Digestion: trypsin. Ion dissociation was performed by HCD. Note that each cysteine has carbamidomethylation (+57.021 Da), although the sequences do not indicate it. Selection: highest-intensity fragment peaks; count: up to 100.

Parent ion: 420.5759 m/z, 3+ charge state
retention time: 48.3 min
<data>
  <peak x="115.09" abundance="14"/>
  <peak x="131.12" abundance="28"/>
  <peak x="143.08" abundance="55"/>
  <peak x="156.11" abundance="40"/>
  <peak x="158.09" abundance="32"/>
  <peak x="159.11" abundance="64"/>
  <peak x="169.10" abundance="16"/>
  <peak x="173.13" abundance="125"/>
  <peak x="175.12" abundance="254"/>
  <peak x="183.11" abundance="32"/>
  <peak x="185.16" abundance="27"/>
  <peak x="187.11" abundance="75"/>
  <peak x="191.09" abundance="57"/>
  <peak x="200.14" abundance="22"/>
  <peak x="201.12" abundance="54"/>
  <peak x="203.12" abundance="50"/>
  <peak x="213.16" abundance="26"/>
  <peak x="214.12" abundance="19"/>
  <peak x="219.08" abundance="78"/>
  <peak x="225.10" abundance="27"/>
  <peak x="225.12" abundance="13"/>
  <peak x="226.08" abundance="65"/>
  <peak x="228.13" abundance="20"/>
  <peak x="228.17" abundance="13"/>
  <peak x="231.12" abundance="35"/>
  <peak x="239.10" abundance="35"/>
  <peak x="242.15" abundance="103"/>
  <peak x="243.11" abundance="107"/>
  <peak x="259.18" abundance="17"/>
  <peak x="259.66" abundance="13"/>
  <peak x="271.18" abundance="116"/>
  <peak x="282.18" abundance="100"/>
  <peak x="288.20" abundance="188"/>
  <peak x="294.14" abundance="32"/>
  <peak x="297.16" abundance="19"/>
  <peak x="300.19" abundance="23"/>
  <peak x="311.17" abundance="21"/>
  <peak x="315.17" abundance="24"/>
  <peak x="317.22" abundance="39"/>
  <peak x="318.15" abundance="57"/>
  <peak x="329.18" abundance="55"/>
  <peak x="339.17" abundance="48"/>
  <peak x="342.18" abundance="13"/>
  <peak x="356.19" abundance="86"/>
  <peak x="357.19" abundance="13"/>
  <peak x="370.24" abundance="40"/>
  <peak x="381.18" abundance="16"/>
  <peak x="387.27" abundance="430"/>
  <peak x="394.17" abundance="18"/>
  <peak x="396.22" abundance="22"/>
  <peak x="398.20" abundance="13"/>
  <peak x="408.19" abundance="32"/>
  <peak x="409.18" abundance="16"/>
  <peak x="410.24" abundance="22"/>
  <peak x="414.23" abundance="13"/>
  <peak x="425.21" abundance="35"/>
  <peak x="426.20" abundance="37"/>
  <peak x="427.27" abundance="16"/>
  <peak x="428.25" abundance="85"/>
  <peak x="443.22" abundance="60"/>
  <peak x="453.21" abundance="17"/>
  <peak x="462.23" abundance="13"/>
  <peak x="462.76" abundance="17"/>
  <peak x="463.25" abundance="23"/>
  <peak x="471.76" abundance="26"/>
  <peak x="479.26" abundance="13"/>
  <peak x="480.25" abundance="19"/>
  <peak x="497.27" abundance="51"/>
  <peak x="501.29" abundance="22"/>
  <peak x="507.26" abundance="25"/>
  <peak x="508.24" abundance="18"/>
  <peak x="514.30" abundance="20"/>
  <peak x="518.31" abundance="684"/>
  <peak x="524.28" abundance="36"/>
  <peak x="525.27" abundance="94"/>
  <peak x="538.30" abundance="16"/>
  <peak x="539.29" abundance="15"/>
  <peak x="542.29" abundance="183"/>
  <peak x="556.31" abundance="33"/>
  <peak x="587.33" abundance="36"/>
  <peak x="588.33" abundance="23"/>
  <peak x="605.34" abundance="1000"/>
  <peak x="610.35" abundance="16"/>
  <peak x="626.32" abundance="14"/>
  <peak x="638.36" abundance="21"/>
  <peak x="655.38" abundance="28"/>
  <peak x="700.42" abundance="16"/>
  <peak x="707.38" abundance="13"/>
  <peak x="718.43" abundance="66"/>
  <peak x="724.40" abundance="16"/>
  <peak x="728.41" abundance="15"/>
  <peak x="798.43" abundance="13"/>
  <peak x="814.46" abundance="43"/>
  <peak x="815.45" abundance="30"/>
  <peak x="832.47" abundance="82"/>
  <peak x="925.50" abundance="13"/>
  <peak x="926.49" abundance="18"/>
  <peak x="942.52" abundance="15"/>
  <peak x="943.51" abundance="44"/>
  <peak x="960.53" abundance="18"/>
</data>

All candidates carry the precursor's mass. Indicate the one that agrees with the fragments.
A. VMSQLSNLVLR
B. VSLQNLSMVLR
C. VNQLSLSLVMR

B
b and y ions with a match: 5 for A, 14 for B and 9 for C.

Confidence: confident
Ion assignments: 158.09 y1-NH3, 159.11 a2, 169.10 b2-H2O, 173.13 SL-CO internal, 175.12 y1, 183.11 SL-H2O internal, 185.16 VL-CO internal, 187.11 b2, 191.09 SM-CO internal, 200.14 NL-CO internal, 201.12 SL internal, 203.12 MV-CO internal, 213.16 VL internal, 219.08 SM internal, 228.13 NL internal, 231.12 MV internal, 242.15 LQ internal, 243.11 QN internal, 259.66 y4^2+, 271.18 y2-NH3, 282.18 b3-H2O, 288.20 y2, 297.16 NLS-H2O internal, 300.19 b3, 311.17 SLQ-H2O internal, 315.17 NLS internal, 318.15 SMV internal, 329.18 SLQ internal, 356.19 LQN internal, 370.24 y3-NH3, 387.27 y3, 410.24 b4-H2O, 428.25 b4, 443.22 SLQN internal, 471.76 y8-H2O^2+, 501.29 y4-NH3, 514.30 a5, 518.31 y4, 524.28 b5-H2O, 525.27 b5-NH3, 542.29 b5, 587.33 y5-H2O, 605.34 y5, 638.36 b6-NH3, 655.38 b6, 700.42 y6-H2O, 718.43 y6, 724.40 b7-H2O, 814.46 y7-H2O, 832.47 y7, 942.52 y8-H2O, 943.51 y8-NH3, 960.53 y8